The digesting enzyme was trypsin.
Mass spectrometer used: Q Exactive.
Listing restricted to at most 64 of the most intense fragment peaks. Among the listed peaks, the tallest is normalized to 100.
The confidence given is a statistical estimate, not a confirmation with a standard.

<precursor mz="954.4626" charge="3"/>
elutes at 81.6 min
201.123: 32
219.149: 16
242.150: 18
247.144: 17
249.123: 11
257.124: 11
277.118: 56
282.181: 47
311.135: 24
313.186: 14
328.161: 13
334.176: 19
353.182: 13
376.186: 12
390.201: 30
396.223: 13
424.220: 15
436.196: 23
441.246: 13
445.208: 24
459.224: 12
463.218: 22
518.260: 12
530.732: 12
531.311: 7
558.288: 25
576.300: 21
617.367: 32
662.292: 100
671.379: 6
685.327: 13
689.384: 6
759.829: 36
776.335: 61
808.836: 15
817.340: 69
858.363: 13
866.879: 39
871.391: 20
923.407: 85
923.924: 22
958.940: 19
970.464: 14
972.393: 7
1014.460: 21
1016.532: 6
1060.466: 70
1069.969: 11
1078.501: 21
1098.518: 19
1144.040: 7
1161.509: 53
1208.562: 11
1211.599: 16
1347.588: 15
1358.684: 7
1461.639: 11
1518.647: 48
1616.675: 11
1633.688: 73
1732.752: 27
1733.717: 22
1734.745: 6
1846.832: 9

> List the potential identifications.
ISVFELQQALVN[+0.9840]GNWTHFNPETC[+57.0215]R
Estimated confidence: firm
Lower-ranked matches: none close

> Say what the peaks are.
[(436.196, "y3"), (662.292, "y5"), (776.335, "y6"), (923.407, "y7"), (1060.466, "y8"), (530.732, "y8++"), (1161.509, "y9"), (1347.588, "y10"), (1461.639, "y11"), (1518.647, "y12"), (759.829, "y12++"), (1633.688, "y13"), (817.340, "y13++"), (1732.752, "y14"), (866.879, "y14++"), (958.940, "y16++"), (201.123, "b2"), (576.300, "b5"), (689.384, "b6"), (1016.532, "b9"), (1616.675, "y13-NH3"), (808.836, "y13-NH3++"), (858.363, "y14-NH3++"), (1014.460, "y17-NH3++"), (1078.501, "y18-NH3++"), (282.181, "b3-H2O"), (558.288, "b5-H2O"), (671.379, "b6-H2O"), (219.149, "VF-CO internal"), (242.150, "LQ internal"), (247.144, "VF internal"), (249.123, "FE-CO internal"), (257.124, "QQ internal"), (277.118, "FE internal"), (313.186, "QAL internal"), (328.161, "QQA internal"), (334.176, "SVF internal"), (376.186, "VFE internal"), (390.201, "FEL internal"), (441.246, "LQQA internal"), (463.218, "SVFE internal"), (518.260, "FELQ internal")]

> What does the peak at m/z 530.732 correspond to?
m/z 530.732 represents y8++, namely the last 8 residues (HFNPETCR), charge 2+.

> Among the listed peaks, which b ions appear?
b2, b5, b6 and b9.

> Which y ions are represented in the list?
y3, y5, y6, y7, y8, y9, y10, y11, y12, y13, y14 and y16.